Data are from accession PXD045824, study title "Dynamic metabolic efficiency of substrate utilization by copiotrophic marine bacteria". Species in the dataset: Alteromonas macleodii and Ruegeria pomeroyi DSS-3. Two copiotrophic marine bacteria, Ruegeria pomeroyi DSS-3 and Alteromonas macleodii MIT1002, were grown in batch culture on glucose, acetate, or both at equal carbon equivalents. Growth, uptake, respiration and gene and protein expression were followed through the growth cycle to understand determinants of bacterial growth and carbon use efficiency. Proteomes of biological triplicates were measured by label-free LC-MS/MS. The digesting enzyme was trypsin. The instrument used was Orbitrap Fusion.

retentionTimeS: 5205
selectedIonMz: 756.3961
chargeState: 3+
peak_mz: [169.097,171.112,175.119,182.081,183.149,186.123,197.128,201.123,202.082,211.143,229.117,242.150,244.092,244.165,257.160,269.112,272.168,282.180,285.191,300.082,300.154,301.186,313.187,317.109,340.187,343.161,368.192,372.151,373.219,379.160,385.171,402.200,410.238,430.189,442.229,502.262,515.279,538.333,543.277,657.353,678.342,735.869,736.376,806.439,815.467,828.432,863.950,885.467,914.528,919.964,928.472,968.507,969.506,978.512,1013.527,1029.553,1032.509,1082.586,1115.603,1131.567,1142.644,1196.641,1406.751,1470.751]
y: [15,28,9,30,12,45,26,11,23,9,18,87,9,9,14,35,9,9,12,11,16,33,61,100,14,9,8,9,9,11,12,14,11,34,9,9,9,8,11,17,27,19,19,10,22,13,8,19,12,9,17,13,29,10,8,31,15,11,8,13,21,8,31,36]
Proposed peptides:
1) AAVAVEAGKPLEVM(ox)EVNLEGPK, probability 90%
PTMs: oxidation on M14; Chemical formula: C99H167N25O33S; Error: -9.4 ppm; Intensity explained: 44%; Backbone bonds with an ion: 12 of 21; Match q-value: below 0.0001
Ions assigned: 242.150 [b3]; 313.187 [b4]; 1470.751 [y13]; 301.186 [y3]; 1406.751 [y13-CH4SO]; 969.506 [y18-NH3++]; 678.342 [y12-H2O++]; 736.376 [y13++ isotope]; 885.467 [y8]; 735.869 [y13++]; 928.472 [y17++]; 657.353 [y6]; 300.154 [internal AVE]; 1032.509 [y9]; 257.160 [internal AGK]; 340.187 [internal PLE]; 828.432 [y15++]; 968.507 [y9-CH4SO]; 1131.567 [y10]; 285.191 [a4]; 244.165 [y2]; 919.964 [y17-NH3++]; 343.161 [internal EVN]; 863.950 [y16++]; 1013.527 [y19++]